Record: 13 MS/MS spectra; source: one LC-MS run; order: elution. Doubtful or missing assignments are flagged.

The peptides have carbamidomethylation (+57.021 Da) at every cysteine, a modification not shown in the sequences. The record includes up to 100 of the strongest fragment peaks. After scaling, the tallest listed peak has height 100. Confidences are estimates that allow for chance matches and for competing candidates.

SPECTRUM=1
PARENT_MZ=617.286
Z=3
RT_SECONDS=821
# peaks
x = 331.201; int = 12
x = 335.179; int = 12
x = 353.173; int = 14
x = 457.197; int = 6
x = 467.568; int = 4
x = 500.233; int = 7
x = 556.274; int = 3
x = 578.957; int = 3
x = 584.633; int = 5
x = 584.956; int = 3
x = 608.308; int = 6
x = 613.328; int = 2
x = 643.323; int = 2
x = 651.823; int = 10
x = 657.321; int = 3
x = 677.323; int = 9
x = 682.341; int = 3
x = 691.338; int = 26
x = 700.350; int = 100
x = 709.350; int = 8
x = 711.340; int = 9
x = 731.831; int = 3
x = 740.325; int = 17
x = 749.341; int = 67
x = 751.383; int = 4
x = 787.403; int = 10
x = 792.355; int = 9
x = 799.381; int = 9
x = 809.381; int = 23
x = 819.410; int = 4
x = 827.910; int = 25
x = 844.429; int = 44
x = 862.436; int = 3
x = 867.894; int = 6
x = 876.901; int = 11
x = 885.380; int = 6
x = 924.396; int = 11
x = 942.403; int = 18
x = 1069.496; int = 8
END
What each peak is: 331.201 -> y(3), 885.380 -> y(8), 942.403 -> y(9), 749.341 -> y(15)^2+, 876.901 -> y(18)^2+, 809.381 -> b(9), 787.403 -> y(8)-98, 844.429 -> y(9)-98, 924.396 -> y(9)-18, 608.308 -> y(13)-98^2+, 651.823 -> y(14)-98^2+, 700.350 -> y(15)-98^2+, 740.325 -> y(15)-18^2+, 827.910 -> y(18)-98^2+, 867.894 -> y(18)-18^2+, 677.323 -> b(8)-18, 792.355 -> b(9)-17, 711.340 -> b(16)-98^2+, 584.633 -> precursor-98^3+, 556.274 -> PSGTNV internal
Proposed peptide: PGPTPSGTNVGSSGRS(ph)PSK, more likely than not; PGPTPSGTNVGSS(ph)GRSPSK, less likely; PGPTPSGTNVGS(ph)SGRSPSK, less likely; PGPTPSGTNVGSSGRSPS(ph)K, less likely
Measured neutral mass: 1848.836 Da

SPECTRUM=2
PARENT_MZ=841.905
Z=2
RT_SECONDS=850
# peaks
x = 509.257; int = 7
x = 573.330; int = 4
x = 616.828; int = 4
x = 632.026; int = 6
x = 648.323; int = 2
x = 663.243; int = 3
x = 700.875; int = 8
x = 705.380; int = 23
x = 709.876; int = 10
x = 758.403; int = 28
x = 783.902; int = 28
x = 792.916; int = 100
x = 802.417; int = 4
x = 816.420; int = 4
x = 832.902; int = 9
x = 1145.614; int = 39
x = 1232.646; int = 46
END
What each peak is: 509.257 -> y(5), 705.380 -> y(7), 1145.614 -> y(11), 1232.646 -> y(12), 616.828 -> y(12)^2+, 709.876 -> y(14)^2+, 758.403 -> y(15)^2+, 700.875 -> y(14)-18^2+, 792.916 -> precursor-98^2+, 832.902 -> precursor-18^2+
Proposed peptide: S(ph)PSVSPSKQPVSTSSK, highly likely
Calculated monoisotopic mass: 1681.7924 Da; Backbone bonds with an ion: 6 of 15; Measured neutral mass: 1681.795 Da

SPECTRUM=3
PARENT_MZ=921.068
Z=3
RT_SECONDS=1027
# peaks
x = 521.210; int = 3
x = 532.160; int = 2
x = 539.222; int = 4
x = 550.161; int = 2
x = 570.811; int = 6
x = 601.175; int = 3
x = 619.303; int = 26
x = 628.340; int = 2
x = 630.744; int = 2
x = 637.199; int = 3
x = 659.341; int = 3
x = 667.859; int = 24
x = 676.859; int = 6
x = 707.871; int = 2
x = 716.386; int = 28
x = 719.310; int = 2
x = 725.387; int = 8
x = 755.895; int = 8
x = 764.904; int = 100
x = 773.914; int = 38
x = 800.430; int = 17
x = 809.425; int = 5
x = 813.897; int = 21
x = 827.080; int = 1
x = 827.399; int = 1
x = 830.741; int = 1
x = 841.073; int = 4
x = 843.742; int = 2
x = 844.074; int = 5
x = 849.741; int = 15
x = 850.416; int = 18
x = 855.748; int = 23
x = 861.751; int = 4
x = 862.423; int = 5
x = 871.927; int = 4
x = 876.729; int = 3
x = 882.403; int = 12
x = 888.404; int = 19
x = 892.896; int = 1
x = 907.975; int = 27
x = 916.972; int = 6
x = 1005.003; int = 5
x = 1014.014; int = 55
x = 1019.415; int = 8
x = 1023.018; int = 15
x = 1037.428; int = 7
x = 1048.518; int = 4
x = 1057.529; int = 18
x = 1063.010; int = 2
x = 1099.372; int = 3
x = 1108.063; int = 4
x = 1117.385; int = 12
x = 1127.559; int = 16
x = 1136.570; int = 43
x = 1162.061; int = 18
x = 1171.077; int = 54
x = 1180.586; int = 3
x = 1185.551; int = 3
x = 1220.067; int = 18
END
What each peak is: 813.897 -> y(14)^2+, 1063.010 -> y(19)^2+, 1185.551 -> y(22)^2+, 550.161 -> b(5), 637.199 -> b(6), 570.811 -> y(10)-98^2+, 667.859 -> y(12)-98^2+, 716.386 -> y(13)-98^2+, 764.904 -> y(14)-98^2+, 800.430 -> y(15)-98^2+, 907.975 -> y(17)-98^2+, 1014.014 -> y(19)-98^2+, 1057.529 -> y(20)-98^2+, 1108.063 -> y(21)-98^2+, 1136.570 -> y(22)-98^2+, 1220.067 -> y(23)-98^2+, 532.160 -> b(5)-18, 539.222 -> b(6)-98, 1037.428 -> b(11)-98, 1117.385 -> b(11)-18, 888.404 -> precursor-98^3+
Proposed peptide: SHS(ph)GTSPDNTAPPPPPPRPQPSHS(ph)R, less likely; SHS(ph)GTSPDNTAPPPPPPRPQPS(ph)HSR, less likely; S(ph)HSGTSPDNTAPPPPPPRPQPSHS(ph)R, less likely; S(ph)HSGTSPDNTAPPPPPPRPQPS(ph)HSR, less likely
Measured neutral mass: 2760.182 Da

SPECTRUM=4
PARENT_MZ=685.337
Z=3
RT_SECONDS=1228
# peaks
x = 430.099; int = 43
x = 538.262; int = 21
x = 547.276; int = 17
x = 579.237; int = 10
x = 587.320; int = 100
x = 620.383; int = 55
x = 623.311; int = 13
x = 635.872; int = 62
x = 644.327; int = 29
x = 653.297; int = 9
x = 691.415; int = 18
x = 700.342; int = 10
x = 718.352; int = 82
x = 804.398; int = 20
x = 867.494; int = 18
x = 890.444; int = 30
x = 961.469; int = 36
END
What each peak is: 718.352 -> y(6), 890.444 -> y(8), 961.469 -> y(9), 623.311 -> b(5), 547.276 -> b(10)^2+, 620.383 -> y(6)-98, 700.342 -> y(6)-18, 691.415 -> y(7)-98, 538.262 -> b(10)-18^2+
Proposed peptide: IHEKDPNSATATAPPS(ph)PLK, highly likely
Calculated monoisotopic mass: 2052.9881 Da; Backbone bonds with an ion: 4 of 18; Measured neutral mass: 2052.989 Da

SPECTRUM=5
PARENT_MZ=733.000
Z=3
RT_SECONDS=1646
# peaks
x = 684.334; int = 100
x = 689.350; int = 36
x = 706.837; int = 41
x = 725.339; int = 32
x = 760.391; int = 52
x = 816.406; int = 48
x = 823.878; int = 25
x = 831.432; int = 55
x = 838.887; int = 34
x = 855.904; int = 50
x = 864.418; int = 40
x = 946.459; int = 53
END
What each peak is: 689.350 -> y(7), 760.391 -> y(8), 831.432 -> y(9), 946.459 -> y(10), 725.339 -> y(15)^2+
Proposed peptide: VSSPLPS(ph)PSAM(ox)TDAANSQAAAK, less likely; VSS(ph)PLPSPSAM(ox)TDAANSQAAAK, less likely; VS(ph)SPLPSPSAM(ox)TDAANSQAAAK, less likely
Measured neutral mass: 2195.978 Da

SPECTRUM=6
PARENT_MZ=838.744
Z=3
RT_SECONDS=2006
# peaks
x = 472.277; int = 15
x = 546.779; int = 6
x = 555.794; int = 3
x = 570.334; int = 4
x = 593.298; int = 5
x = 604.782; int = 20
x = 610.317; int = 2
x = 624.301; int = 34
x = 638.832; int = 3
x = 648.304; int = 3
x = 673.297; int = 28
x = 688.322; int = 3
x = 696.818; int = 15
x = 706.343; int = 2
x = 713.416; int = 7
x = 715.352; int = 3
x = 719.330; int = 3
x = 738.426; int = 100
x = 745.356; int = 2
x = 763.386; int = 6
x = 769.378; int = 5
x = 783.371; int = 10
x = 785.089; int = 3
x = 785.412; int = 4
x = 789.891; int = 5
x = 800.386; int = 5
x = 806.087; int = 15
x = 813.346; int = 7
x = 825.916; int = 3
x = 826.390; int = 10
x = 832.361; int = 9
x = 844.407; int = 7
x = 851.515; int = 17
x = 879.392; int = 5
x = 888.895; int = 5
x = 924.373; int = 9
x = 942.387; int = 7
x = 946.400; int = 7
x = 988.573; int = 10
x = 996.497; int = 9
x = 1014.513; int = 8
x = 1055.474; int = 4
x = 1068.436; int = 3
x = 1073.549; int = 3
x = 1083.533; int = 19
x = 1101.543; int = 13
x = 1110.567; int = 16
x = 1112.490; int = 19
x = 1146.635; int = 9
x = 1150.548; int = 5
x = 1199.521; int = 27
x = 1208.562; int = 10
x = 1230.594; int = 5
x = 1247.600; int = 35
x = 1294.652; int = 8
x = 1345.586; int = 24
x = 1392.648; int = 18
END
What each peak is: 570.334 -> y(6), 738.426 -> y(8), 851.515 -> y(9), 988.573 -> y(10), 1146.635 -> y(12), 1068.436 -> b(9), 832.361 -> b(15)^2+, 888.895 -> b(16)^2+, 1101.543 -> y(22)-17^2+, 783.371 -> b(15)-98^2+, 806.087 -> precursor-98^3+
Proposed peptide: KS(ph)PTM(ox)EQAVQTASAHLPAPAAVGR, more likely than not; KSPT(ph)M(ox)EQAVQTASAHLPAPAAVGR, less likely; KSPTM(ox)EQAVQT(ph)ASAHLPAPAAVGR, less likely
Measured neutral mass: 2513.210 Da

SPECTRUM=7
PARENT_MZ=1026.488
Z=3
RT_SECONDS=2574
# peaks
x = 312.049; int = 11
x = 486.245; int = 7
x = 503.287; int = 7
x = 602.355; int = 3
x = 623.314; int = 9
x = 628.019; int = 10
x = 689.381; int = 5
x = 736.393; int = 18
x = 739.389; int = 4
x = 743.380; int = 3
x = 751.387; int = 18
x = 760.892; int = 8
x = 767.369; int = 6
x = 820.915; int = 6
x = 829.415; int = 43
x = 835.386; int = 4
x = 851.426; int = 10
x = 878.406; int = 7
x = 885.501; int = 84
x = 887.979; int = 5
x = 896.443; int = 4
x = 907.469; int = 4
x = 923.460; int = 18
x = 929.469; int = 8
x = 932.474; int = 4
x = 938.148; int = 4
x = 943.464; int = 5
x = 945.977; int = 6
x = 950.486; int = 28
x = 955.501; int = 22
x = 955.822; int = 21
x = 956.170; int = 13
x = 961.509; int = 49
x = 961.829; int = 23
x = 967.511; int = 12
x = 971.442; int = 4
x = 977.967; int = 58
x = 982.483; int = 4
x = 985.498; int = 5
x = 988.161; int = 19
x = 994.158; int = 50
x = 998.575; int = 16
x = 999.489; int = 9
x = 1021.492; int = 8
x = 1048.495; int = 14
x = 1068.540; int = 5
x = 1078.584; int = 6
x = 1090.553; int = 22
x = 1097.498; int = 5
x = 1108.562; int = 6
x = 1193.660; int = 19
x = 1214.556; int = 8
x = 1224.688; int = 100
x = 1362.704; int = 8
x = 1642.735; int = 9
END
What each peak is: 503.287 -> y(4), 602.355 -> y(5), 689.381 -> y(6), 885.501 -> y(8), 998.575 -> y(9), 1224.688 -> y(11), 623.314 -> b(5), 736.393 -> b(6), 851.426 -> b(7), 950.486 -> b(8), 932.474 -> b(8)-18, 1090.553 -> b(10)-98, 751.387 -> b(14)-98^2+, 835.386 -> b(15)-17^2+, 878.406 -> b(16)-98^2+
Proposed peptide: VKEEHLDVAS(ph)PDKASS(ph)PELPVSVENIK, more likely than not; VKEEHLDVASPDKAS(ph)S(ph)PELPVSVENIK, less likely; VKEEHLDVAS(ph)PDKAS(ph)SPELPVSVENIK, less likely
Measured neutral mass: 3076.442 Da

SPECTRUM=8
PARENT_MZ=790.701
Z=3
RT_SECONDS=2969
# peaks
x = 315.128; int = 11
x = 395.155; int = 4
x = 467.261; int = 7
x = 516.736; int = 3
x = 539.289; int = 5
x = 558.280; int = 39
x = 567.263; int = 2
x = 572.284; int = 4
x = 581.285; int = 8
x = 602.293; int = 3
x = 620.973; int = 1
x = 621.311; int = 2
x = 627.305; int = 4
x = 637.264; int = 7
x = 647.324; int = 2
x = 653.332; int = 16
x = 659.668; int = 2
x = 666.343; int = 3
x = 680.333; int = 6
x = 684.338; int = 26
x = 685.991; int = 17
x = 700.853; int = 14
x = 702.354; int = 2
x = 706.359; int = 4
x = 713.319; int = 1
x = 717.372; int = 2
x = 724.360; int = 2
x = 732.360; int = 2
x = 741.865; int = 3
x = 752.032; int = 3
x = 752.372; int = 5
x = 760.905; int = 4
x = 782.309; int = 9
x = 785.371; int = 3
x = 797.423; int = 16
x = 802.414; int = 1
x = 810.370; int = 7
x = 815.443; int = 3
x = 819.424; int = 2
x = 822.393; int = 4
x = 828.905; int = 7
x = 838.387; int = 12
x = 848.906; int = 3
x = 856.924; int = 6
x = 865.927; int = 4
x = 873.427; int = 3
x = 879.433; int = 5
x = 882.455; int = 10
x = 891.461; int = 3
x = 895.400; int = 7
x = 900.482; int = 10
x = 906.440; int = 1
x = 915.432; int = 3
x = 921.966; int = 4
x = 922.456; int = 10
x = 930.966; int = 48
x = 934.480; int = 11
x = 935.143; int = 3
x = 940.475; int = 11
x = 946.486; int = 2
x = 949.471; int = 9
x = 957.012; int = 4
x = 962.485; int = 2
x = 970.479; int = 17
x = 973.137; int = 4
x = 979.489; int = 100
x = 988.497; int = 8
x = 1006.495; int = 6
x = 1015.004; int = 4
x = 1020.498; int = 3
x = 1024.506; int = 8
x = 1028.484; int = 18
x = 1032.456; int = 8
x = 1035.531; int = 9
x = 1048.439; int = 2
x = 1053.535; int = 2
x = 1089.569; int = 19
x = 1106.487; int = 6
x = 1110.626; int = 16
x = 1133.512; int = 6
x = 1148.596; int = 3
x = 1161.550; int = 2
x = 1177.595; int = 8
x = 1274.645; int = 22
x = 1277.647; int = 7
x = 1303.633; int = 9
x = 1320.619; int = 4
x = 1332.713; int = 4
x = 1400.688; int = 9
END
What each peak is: 782.309 -> y(7), 895.400 -> y(8), 1032.456 -> y(9), 516.736 -> y(9)^2+, 1133.512 -> y(10), 567.263 -> y(10)^2+, 838.387 -> y(16)^2+, 1028.484 -> y(19)^2+, 685.991 -> y(19)^3+, 315.128 -> b(3), 684.338 -> y(7)-98, 797.423 -> y(8)-98, 934.480 -> y(9)-98, 1035.531 -> y(10)-98, 1148.596 -> y(11)-98, 1277.647 -> y(12)-98, 717.372 -> y(14)-98^2+, 760.905 -> y(15)-98^2+, 882.455 -> y(17)-98^2+, 930.966 -> y(18)-98^2+, 979.489 -> y(19)-98^2+, 1015.004 -> y(20)-98^2+, 395.155 -> b(4)-17, 1106.487 -> b(11)-18, 1320.619 -> b(13)-18, 906.440 -> b(18)-98^2+
Proposed peptide: QDAPPWGSGVELTHLGS(ph)PSAQR, highly likely; QDAPPWGSGVELTHLGSPS(ph)AQR, less likely
Calculated monoisotopic mass: 2369.0801 Da; Backbone bonds with an ion: 6 of 21; Measured neutral mass: 2369.081 Da

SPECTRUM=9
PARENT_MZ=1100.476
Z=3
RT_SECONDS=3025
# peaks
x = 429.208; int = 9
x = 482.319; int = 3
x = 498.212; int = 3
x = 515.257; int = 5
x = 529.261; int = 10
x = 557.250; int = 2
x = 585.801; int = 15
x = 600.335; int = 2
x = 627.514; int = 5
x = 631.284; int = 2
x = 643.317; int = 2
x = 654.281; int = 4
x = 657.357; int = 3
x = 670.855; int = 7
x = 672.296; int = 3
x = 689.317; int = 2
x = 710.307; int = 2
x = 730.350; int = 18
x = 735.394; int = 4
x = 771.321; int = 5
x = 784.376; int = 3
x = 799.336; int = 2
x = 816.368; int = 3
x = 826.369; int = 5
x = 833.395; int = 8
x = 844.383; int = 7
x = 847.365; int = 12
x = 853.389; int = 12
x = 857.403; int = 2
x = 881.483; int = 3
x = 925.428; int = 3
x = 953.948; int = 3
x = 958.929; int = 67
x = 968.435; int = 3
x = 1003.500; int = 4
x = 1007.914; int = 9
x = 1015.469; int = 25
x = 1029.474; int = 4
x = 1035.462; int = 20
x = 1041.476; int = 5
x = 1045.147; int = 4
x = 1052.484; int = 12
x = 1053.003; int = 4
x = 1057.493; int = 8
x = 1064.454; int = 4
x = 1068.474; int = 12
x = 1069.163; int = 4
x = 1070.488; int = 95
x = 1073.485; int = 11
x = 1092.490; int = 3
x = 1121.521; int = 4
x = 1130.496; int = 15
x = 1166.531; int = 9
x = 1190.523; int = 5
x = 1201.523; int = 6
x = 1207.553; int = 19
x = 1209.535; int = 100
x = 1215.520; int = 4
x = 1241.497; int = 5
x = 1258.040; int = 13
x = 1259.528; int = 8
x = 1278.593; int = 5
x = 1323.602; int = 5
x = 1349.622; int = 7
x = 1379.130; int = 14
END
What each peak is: 643.317 -> y(5), 730.350 -> y(6), 1070.488 -> y(9), 1207.553 -> y(10), 1278.593 -> y(11), 1349.622 -> y(12), 1007.914 -> y(18)^2+, 1064.454 -> y(19)^2+, 557.250 -> b(5), 784.376 -> b(7), 1057.493 -> b(10), 1052.484 -> y(9)-18, 1190.523 -> y(10)-17, 631.284 -> y(11)-17^2+, 958.929 -> y(18)-98^2+, 1015.469 -> y(19)-98^2+, 1130.496 -> y(21)-98^2+, 1209.535 -> y(23)-98^2+, 654.281 -> b(6)-17, 853.389 -> b(8)-18, 925.428 -> b(9)-17, 529.261 -> a(5)
Proposed peptide: DEALQNISADDLPDSAS(ph)QAAHPQDSAFSYR, about even; DEALQNISADDLPDS(ph)ASQAAHPQDSAFSYR, about even
Measured neutral mass: 3298.406 Da

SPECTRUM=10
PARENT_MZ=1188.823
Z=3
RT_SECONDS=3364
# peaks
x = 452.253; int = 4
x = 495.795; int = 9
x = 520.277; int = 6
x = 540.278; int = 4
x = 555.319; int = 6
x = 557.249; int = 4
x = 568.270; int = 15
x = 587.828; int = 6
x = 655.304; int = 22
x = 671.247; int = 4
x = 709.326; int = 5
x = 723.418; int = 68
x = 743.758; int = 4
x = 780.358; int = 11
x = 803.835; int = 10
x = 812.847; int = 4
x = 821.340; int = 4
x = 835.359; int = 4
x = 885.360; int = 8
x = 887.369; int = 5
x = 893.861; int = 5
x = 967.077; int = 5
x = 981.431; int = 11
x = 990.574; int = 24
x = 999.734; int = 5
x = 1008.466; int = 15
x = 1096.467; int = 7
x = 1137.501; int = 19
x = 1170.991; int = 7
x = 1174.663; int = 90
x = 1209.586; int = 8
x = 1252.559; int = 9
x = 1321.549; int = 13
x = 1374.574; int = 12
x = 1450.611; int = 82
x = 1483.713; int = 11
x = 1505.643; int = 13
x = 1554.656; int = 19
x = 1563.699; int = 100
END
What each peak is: 520.277 -> y(4), 780.358 -> y(6), 1008.466 -> y(8), 1137.501 -> y(9), 1252.559 -> y(10), 1170.991 -> y(19)^2+, 568.270 -> b(5), 655.304 -> b(6), 981.431 -> b(9), 1554.656 -> b(14), 821.340 -> b(15)^2+, 1450.611 -> y(12)-98, 1563.699 -> y(13)-98, 1321.549 -> b(12)-17, 893.861 -> b(16)-18^2+, 540.278 -> a(5)
Proposed peptide: STEHLSPNDNENDTSYVIES(ph)DEDLEMEMLK, highly likely
Calculated monoisotopic mass: 3563.4481 Da; Backbone bonds with an ion: 11 of 29; Measured neutral mass: 3563.447 Da

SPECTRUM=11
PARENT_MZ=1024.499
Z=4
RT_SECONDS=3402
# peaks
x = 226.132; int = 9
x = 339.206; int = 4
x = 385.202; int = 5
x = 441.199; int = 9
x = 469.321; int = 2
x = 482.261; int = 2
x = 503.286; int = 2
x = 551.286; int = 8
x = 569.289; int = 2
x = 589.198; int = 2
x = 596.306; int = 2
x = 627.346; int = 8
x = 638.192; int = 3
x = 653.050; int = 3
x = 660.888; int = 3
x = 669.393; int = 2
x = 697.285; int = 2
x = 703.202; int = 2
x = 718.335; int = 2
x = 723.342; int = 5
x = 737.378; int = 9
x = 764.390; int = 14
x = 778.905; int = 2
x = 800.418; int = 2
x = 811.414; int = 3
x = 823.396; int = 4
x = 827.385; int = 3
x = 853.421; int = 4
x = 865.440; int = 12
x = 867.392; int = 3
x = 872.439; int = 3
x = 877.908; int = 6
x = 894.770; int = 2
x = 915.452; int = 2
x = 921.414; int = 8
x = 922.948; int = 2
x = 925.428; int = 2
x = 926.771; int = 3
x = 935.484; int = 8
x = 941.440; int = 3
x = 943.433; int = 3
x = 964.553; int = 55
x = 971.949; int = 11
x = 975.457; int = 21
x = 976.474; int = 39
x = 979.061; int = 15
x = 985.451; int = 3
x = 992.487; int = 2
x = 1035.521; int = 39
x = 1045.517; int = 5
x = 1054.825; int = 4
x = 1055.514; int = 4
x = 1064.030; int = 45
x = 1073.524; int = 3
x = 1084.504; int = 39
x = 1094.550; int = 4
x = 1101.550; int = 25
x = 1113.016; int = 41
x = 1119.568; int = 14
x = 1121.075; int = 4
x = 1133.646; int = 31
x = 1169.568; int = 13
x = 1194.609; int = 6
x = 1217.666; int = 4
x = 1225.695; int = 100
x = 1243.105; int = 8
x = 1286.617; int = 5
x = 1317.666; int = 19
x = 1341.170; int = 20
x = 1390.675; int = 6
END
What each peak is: 764.390 -> y(6), 976.474 -> y(8), 827.385 -> y(14)^2+, 877.908 -> y(15)^2+, 971.949 -> y(17)^2+, 1084.504 -> y(19)^2+, 723.342 -> y(19)^3+, 1113.016 -> y(20)^2+, 926.771 -> y(25)^3+, 482.261 -> b(5), 569.289 -> b(6), 737.378 -> b(8), 935.484 -> b(10), 1119.568 -> b(12), 1317.666 -> b(14), 872.439 -> y(16)-98^2+, 1035.521 -> y(19)-98^2+, 1064.030 -> y(20)-98^2+, 551.286 -> b(6)-18, 1101.550 -> b(12)-18, 441.199 -> PVED internal
Proposed peptide: LAEAPSPAPTPSPTPVEDLGPQTSTSPGRLS(ph)PDFAEELR, about even; LAEAPSPAPTPSPTPVEDLGPQTSTS(ph)PGRLSPDFAEELR, less likely
Measured neutral mass: 4093.967 Da

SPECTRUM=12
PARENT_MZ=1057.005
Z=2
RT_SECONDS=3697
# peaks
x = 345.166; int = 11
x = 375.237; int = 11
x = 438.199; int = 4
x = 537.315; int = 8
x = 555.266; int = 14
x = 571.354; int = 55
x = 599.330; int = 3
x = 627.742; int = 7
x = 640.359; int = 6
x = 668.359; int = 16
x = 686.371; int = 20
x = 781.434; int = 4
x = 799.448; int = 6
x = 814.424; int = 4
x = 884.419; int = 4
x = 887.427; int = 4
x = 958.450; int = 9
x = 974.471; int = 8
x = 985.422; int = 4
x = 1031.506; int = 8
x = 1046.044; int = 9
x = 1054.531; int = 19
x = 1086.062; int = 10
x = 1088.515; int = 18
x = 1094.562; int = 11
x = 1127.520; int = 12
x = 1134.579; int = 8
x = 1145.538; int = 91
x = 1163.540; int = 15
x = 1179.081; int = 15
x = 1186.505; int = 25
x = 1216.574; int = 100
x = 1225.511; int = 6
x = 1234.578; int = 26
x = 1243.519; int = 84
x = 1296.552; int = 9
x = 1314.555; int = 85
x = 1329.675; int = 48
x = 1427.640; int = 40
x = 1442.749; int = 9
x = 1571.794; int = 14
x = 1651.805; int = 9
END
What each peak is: 375.237 -> y(3), 571.354 -> y(5), 985.422 -> y(8), 1186.505 -> y(11), 1243.519 -> y(12), 1314.555 -> y(13), 1427.640 -> y(14), 686.371 -> b(7), 974.471 -> y(9)-98, 1031.506 -> y(10)-98, 1088.515 -> y(11)-98, 1145.538 -> y(12)-98, 1225.511 -> y(12)-18, 1216.574 -> y(13)-98, 1296.552 -> y(13)-18, 1329.675 -> y(14)-98, 1442.749 -> y(15)-98, 1571.794 -> y(16)-98, 668.359 -> b(7)-18
Proposed peptide: SGSIVELIAGGGSSCS(ph)PVLSR, highly likely; SGSIVELIAGGGSS(ph)CSPVLSR, less likely
Calculated monoisotopic mass: 2111.9922 Da; Backbone bonds with an ion: 7 of 20; Measured neutral mass: 2111.995 Da

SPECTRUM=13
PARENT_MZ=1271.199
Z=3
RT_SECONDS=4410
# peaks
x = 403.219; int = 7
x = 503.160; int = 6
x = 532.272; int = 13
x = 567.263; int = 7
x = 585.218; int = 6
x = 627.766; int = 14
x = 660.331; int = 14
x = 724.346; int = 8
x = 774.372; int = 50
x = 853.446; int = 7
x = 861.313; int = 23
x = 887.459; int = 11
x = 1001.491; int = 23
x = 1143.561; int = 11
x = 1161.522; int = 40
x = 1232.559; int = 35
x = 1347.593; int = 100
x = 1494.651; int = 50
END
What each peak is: 532.272 -> y(4), 660.331 -> y(5), 774.372 -> y(6), 887.459 -> y(7), 1001.491 -> y(8), 1161.522 -> y(9), 1232.559 -> y(10), 1347.593 -> y(11), 1494.651 -> y(12), 861.313 -> b(7), 585.218 -> b(5)-18, 503.160 -> EDEE internal
Proposed peptide: TQEDEEEISTS(ph)PGVSEFVSDAFDACNLNQEDLR, about even; TQEDEEEISTSPGVSEFVS(ph)DAFDACNLNQEDLR, less likely; TQEDEEEIS(ph)TSPGVSEFVSDAFDACNLNQEDLR, less likely; TQEDEEEISTSPGVS(ph)EFVSDAFDACNLNQEDLR, less likely
Measured neutral mass: 3810.575 Da

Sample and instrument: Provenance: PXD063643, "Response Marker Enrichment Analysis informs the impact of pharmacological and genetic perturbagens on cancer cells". The sample originates from Homo sapiens. Recorded for this sample: strain: P31/FUJ; material: acute myeloid leukaemia cell line cells; health: acute myeloid leukaemia; treatment: cytarabine; dose: 2 µM; time: 2 h; extract: phosphopeptide enrichment (TiO2). Digestion of the proteins employed trypsin. Recorded on Q Exactive.